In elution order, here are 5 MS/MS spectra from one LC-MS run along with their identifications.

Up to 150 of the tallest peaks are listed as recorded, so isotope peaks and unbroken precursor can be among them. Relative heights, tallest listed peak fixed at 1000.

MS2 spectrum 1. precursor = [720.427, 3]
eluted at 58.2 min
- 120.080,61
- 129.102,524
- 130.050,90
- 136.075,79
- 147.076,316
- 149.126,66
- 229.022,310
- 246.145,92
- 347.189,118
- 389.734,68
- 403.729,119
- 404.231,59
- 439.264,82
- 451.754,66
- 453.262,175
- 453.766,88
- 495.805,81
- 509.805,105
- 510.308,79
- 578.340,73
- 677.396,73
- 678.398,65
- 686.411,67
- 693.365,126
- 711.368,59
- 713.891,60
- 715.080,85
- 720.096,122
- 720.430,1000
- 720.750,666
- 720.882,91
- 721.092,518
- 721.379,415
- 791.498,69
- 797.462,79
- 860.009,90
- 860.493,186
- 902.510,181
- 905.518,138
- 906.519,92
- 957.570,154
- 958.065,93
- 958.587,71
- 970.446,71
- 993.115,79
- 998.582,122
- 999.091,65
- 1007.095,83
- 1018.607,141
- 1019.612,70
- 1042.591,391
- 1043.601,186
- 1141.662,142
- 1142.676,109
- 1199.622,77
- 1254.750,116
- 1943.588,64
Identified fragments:
147.076: y1
246.145: y2
1042.591: y10
1141.662: y11
1254.750: y12
860.009: y16^2+
578.340: b5
693.365: b6
347.189: b6^2+
403.729: b7^2+
905.518: b8
453.262: b8^2+
1018.607: b9
509.805: b9^2+
957.570: b18^2+
1007.095: b19^2+
130.050: y1-NH3
998.582: b19-NH3^2+
720.430: precursor^3+
404.231: b7^2+ isotope
453.766: b8^2+ isotope
510.308: b9^2+ isotope
906.519: b8 isotope
958.065: b18^2+ isotope
999.091: b19-NH3^2+ isotope
1019.612: b9 isotope
1043.601: y10 isotope
ID: KAQIHDLVLVGGSTRIPKVQ
Estimated confidence: probable
Other possibilities: none
Theoretical neutral mass: 2158.2586 Da | Species: Homo sapiens | Neutral mass: 2158.259 Da

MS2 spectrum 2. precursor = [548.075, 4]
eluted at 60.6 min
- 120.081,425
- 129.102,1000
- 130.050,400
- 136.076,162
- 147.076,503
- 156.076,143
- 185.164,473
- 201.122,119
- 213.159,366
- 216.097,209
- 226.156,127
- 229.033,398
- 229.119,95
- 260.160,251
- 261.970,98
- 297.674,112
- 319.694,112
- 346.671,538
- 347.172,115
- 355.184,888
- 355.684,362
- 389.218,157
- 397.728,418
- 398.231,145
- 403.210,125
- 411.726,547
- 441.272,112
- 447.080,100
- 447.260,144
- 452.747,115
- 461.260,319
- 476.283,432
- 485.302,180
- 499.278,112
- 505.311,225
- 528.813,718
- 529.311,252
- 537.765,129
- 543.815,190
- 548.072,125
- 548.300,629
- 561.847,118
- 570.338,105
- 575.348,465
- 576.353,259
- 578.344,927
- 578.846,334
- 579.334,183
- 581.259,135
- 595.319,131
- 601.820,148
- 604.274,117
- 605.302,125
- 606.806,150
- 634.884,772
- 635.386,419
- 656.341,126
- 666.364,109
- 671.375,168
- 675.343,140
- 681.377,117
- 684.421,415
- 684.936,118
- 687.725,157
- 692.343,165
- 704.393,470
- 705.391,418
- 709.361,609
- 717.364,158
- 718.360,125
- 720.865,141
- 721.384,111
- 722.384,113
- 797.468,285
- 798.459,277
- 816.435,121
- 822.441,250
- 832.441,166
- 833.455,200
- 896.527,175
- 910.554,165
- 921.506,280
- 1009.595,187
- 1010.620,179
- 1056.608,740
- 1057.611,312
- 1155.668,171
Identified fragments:
147.076: y1
260.160: y2
485.302: y4
1056.608: y10
528.813: y10^2+
1155.668: y11
578.344: y11^2+
634.884: y12^2+
684.421: y13^2+
687.725: y19^3+
297.674: b5^2+
709.361: b6
355.184: b6^2+
822.441: b7
411.726: b7^2+
921.506: b8
461.260: b8^2+
130.050: y1-NH3
692.343: b6-NH3
346.671: b6-NH3^2+
403.210: b7-NH3^2+
452.747: b8-NH3^2+
543.815: precursor-NH3^4+
548.072: precursor^4+
185.164: int IV-CO
201.122: int DI-CO
213.159: int IV
216.097: int SQ
226.156: int PK
229.119: int DI
441.272: int DIVL
347.172: b6-NH3^2+ isotope
355.684: b6^2+ isotope
529.311: y10^2+ isotope
578.846: y11^2+ isotope
635.386: y12^2+ isotope
1057.611: y10 isotope
ID: KSQIHDIVLVGGSTRIPKIQ
Estimated confidence: confident
Other possibilities: none
Theoretical neutral mass: 2188.2692 Da | Species: Homo sapiens | Neutral mass: 2188.271 Da

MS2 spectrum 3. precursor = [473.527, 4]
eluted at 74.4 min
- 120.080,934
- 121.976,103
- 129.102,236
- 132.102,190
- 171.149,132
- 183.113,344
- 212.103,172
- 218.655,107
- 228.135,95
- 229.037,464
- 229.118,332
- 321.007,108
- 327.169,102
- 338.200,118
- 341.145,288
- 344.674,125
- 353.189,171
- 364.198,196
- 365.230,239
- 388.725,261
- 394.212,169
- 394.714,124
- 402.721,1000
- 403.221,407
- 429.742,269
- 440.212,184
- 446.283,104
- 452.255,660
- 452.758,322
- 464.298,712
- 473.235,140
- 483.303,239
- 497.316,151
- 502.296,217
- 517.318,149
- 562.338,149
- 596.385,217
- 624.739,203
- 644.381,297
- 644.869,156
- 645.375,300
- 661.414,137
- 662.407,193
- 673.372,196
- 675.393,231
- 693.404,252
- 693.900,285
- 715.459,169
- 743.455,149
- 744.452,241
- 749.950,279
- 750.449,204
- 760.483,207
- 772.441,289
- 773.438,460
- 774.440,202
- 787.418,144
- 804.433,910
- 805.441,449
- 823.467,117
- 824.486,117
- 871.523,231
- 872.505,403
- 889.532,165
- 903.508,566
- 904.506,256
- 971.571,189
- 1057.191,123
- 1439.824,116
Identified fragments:
662.407: y5
889.532: y7
365.230: b3
464.298: b4
675.393: b6
338.200: b6^2+
804.433: b7
402.721: b7^2+
903.508: b8
452.255: b8^2+
693.404: b12^2+
749.950: b13^2+
823.467: b14^2+
228.135: y2-H2O
229.118: y2-NH3
645.375: y5-NH3
773.438: y6-NH3
872.505: y7-NH3
971.571: y8-NH3
446.283: b4-H2O
787.418: b7-NH3
394.212: b7-NH3^2+
212.103: int PN
341.145: int PNE
440.212: int VPNE
483.303: int VVQR
497.316: int VQRL
120.080: imm. F
394.714: b7-NH3^2+ isotope
403.221: b7^2+ isotope
452.758: b8^2+ isotope
693.900: b12^2+ isotope
750.449: b13^2+ isotope
774.440: y6-NH3 isotope
805.441: b7 isotope
904.506: b8 isotope
ID: KHVVPNEVVVQRLFQV
Estimated confidence: confident
Other possibilities: none
Theoretical neutral mass: 1890.0840 Da | Neutral mass: 1890.079 Da

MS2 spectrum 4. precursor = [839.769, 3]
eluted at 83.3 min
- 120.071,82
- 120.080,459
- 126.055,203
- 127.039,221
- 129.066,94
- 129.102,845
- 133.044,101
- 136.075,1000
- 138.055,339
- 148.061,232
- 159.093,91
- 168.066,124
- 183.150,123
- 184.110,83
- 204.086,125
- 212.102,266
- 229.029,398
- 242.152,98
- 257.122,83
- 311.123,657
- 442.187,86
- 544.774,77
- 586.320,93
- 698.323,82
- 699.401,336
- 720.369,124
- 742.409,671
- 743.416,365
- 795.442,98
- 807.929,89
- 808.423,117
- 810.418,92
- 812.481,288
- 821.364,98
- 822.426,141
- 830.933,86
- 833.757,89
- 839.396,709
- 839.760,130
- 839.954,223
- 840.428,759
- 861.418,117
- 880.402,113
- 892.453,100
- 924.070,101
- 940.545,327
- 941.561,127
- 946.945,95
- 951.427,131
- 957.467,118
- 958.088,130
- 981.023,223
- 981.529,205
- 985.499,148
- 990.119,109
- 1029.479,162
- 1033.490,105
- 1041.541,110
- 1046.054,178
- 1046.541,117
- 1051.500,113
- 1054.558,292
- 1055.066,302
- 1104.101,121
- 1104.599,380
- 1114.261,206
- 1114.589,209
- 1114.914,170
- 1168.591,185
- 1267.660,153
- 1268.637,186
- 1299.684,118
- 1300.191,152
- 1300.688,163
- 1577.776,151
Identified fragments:
148.061: y1
311.123: y2
1577.776: y13
586.320: b5
699.401: b6
812.481: b7
940.545: b8
795.442: b14^2+
981.023: b17^2+
1054.558: b18^2+
1104.101: b19^2+
120.080: b2-H2O^2+
1046.054: b18-NH3^2+
833.757: precursor-H2O^3+
136.075: imm. Y
981.529: b17^2+ isotope
1055.066: b18^2+ isotope
ID: KQTEVLLQPNPNARIEEFVYE
Estimated confidence: probable
Other possibilities: none
Theoretical neutral mass: 2516.2911 Da | Species: Homo sapiens | Neutral mass: 2516.285 Da

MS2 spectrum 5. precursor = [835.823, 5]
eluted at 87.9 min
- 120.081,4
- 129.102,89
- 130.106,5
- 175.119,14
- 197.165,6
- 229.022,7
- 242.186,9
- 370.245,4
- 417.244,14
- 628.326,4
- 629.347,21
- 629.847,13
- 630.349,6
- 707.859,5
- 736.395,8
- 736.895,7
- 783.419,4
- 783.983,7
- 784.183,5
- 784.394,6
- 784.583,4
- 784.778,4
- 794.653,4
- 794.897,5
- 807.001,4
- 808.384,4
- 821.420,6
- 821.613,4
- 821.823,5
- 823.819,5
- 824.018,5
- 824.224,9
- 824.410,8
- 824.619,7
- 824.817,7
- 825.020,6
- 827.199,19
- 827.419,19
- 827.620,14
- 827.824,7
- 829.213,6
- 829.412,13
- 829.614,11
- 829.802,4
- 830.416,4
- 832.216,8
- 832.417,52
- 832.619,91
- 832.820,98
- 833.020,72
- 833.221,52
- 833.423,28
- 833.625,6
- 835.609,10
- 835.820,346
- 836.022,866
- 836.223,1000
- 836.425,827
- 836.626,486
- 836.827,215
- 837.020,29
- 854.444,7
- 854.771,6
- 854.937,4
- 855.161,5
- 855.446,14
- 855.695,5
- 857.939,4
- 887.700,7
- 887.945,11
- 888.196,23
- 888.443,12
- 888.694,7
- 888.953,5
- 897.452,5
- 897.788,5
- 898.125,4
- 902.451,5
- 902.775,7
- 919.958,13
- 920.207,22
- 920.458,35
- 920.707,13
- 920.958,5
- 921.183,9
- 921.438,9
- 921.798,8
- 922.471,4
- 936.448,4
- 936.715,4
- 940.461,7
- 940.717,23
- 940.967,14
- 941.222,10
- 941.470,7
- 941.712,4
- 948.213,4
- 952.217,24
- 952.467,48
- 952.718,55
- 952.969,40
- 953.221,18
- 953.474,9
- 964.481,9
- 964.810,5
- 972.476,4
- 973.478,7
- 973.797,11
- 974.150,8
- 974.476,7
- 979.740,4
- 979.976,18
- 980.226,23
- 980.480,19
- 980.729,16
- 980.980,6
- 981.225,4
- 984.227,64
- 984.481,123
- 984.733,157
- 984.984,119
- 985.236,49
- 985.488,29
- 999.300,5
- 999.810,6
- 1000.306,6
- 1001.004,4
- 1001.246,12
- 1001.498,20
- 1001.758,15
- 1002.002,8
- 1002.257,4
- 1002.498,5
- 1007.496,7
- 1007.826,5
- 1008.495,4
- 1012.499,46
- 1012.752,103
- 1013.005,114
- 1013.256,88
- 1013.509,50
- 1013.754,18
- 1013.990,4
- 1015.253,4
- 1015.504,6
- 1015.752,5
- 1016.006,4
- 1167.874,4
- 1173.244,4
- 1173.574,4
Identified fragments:
175.119: y1
417.244: y3
629.347: y11^2+
736.395: y13^2+
857.939: y15^2+
854.444: y22^3+
897.452: y23^3+
242.186: b2
370.245: b3
628.326: b5
707.859: b11^2+
973.478: b24^3+
1001.004: y17-NH3^2+
832.216: precursor-H2O^5+
832.417: precursor-NH3^5+
835.820: precursor^5+
120.081: imm. F
629.847: y11^2+ isotope
630.349: y11^2+ 2nd isotope
736.895: y13^2+ isotope
832.619: precursor-NH3^5+ isotope
832.820: precursor-NH3^5+ 2nd isotope
833.020: precursor-NH3^5+ 3rd isotope
836.022: precursor^5+ isotope
836.223: precursor^5+ 2nd isotope
836.425: precursor^5+ 3rd isotope
854.771: y22^3+ isotope
897.788: y23^3+ isotope
898.125: y23^3+ 2nd isotope
ID: KLQEEMLQREEAENTLQSFRQDVDNASLARLDLER
Estimated confidence: probable
Other possibilities: none
Theoretical neutral mass: 4174.0713 Da | Species: Homo sapiens | Neutral mass: 4174.079 Da

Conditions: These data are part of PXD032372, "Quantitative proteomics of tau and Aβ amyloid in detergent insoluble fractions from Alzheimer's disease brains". Sample organism: Homo sapiens. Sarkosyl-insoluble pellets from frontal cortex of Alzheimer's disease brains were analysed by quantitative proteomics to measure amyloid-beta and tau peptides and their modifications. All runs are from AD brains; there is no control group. The sample: material: frontal cortex; clinical group: Alzheimer's disease. Digestion enzyme: Lys-N. The mass spectrometer used was Orbitrap Eclipse, with HCD as the fragmentation method.